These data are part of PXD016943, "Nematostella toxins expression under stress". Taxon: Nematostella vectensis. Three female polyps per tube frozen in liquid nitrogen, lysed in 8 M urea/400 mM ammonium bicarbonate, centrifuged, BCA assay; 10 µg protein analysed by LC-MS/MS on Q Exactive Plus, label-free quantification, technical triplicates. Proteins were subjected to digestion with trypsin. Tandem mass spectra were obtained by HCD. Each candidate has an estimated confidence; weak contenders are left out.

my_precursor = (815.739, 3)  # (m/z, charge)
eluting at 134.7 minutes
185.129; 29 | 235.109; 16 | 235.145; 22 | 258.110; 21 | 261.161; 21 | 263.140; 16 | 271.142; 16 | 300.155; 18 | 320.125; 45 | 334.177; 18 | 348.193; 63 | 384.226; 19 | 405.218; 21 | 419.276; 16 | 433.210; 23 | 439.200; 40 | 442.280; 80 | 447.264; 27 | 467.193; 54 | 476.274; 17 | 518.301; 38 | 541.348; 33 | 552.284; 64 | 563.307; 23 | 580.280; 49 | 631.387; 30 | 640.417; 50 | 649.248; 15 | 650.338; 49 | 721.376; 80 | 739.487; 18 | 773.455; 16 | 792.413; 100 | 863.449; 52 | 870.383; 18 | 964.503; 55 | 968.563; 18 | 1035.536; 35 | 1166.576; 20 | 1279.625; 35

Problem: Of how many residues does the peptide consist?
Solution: Residues: 23.

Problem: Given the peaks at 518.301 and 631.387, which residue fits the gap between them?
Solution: The step is 113.086; leucine or isoleucine (L/I) has residue mass 113.084 and matches it.

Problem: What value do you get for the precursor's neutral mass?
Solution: 2444.195 Da, from (m/z − 1.00728) × 3.

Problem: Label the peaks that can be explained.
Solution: 476.274 (y(4)), 563.307 (y(5) +S), 650.338 (y(6) +S), 721.376 (y(7) +A), 792.413 (y(8) +A), 863.449 (y(9) +A), 964.503 (y(10) +T), 1035.536 (y(11) +A), 1166.576 (y(12) +M), 185.129 (b(2) +LA), 348.193 (b(3) +Y), 447.264 (b(4) +V), 518.301 (b(5) +A), 631.387 (b(6) +L), 1279.625 (b(11)), 235.109 (AY internal), 235.145 (YV-CO internal), 258.110 (EQ internal), 263.140 (YV internal), 300.155 (ALD internal), 334.177 (AYV internal), 405.218 (AYVA internal)

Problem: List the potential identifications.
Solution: LAYVALDFEQEMATAAASSSLEK
Confidence in the match: confident
Next best: none in contention